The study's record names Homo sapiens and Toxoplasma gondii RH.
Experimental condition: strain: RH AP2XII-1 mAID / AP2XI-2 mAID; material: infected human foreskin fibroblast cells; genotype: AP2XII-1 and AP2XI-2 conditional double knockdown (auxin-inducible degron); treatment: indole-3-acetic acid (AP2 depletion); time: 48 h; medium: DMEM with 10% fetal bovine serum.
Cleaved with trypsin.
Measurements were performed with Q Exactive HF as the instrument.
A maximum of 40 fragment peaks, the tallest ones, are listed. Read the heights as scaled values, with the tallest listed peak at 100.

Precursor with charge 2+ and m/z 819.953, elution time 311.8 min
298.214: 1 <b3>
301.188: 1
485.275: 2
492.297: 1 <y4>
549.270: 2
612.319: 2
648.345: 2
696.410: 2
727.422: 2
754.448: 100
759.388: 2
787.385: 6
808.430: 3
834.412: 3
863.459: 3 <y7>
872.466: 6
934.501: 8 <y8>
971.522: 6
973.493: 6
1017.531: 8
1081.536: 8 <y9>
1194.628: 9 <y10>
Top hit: ALLFLM(ox)AEEIGFLR, probability 0.90
Modified residues: oxidation on M6
Calculated monoisotopic mass: 1637.8851 Da
Intensity explained: 17%
Cleavages seen: 6 of 13
Organism: Toxoplasma gondii
Neutral mass: 1637.891 Da